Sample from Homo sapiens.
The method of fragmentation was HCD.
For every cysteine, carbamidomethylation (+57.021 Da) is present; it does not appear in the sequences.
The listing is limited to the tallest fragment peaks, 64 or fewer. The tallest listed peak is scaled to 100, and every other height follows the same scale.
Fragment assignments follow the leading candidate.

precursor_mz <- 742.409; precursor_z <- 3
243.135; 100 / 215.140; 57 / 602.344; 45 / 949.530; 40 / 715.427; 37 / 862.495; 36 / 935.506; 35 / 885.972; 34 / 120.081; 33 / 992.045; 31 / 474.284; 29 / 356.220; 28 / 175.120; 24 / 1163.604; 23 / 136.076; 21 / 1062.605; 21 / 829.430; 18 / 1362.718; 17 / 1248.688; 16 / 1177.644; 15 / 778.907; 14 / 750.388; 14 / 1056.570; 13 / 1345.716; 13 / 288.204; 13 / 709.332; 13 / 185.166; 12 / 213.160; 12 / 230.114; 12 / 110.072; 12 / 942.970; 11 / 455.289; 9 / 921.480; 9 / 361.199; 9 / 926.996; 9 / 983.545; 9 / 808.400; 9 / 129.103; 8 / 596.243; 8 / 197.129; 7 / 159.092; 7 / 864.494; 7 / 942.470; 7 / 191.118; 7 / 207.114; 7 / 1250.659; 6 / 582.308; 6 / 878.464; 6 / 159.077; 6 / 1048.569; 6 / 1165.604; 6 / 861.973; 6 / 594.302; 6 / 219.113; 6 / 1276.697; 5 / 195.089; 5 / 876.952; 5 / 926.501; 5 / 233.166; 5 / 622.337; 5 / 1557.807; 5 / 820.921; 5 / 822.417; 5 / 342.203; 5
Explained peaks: [(175.120, "y1 +R"), (288.204, "y2 +I"), (474.284, "y3 +W"), (602.344, "y4 +Q"), (715.427, "y5 +L"), (862.495, "y6 +F"), (949.530, "y7 +S"), (1062.605, "y8 +L"), (1177.644, "y9 +D"), (1248.688, "y10 +A"), (1362.718, "y11 +N"), (750.388, "y12^2+ +H"), (778.907, "y13^2+ +G"), (829.430, "y14^2+ +T"), (885.972, "y15^2+ +L"), (935.506, "y16^2+ +V"), (992.045, "y17^2+ +I"), (1056.570, "y18^2+ +E"), (243.135, "b2 +LE"), (356.220, "b3 +I"), (455.289, "b4 +V"), (1163.604, "b11"), (582.308, "b11^2+"), (1276.697, "b12 +L"), (820.921, "y14-NH3^2+"), (926.501, "y16-H2O^2+"), (926.996, "y16-NH3^2+"), (1345.716, "b13-H2O"), (215.140, "a2"), (159.077, "TG internal"), (185.166, "IV-CO internal"), (195.089, "GH internal"), (213.160, "IV internal"), (342.203, "EIV internal"), (110.072, "H immonium"), (120.081, "F immonium"), (159.092, "W immonium")]
Top hit: LEIVLTGHNADLSFLQWIR
Match probability: 0.99
Bond coverage: 18 of 18 | Source protein: Receptor tyrosine-protein kinase erbB-3 (ERBB3, P21860) | Precursor neutral mass: 2224.205 Da